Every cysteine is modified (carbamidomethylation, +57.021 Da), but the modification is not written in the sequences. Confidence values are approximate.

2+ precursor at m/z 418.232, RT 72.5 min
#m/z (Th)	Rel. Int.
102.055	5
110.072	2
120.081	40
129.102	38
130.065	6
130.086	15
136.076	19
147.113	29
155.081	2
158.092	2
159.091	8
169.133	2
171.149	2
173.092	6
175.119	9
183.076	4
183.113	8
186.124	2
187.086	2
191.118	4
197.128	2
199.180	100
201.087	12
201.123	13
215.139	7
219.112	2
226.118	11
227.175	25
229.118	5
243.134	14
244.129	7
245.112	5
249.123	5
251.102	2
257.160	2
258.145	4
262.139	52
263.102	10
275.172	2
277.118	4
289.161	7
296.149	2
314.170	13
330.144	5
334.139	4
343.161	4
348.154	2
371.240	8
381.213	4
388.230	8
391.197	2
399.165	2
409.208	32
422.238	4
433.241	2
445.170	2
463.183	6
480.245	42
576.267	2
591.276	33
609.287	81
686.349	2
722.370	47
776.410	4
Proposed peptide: LLEAFDK (prob. 99%)
Modified residues: none | Formula: C39H62N8O12 | Calculated monoisotopic mass: 834.4487 Da | Backbone bonds with an ion: 6 of 6 | Protein: Biotin carboxyl carrier protein of acetyl-CoA carboxylase (accB, B9L791) | Residues: 9-15
Identified fragments: 147.113 -> y(1); 262.139 -> y(2); 409.208 -> y(3); 480.245 -> y(4); 609.287 -> y(5); 722.370 -> y(6); 227.175 -> b(2); 129.102 -> y(1)-H2O; 130.086 -> y(1)-NH3; 244.129 -> y(2)-H2O; 245.112 -> y(2)-NH3; 391.197 -> y(3)-H2O; 591.276 -> y(5)-H2O; 199.180 -> a(2); 173.092 -> int. EA-CO; 183.076 -> int. EA-H2O; 191.118 -> int. AF-CO; 201.087 -> int. EA; 215.139 -> int. LE-CO; 219.112 -> int. AF; 243.134 -> int. LE; 263.102 -> int. FD; 314.170 -> int. LEA; 330.144 -> int. EAF-H2O; 334.139 -> int. AFD; 348.154 -> int. EAF; 463.183 -> int. EAFD; 102.055 -> imm(E); 120.081 -> imm(F)

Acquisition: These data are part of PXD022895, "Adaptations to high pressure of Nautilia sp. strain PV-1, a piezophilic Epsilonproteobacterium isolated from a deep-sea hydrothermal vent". Sample from Nautilia sp. PV-1. Sample conditions: strain: PV-1; material: cells; genome: NZ_CP026530. Protease: trypsin. These spectra were measured on Q Exactive HF.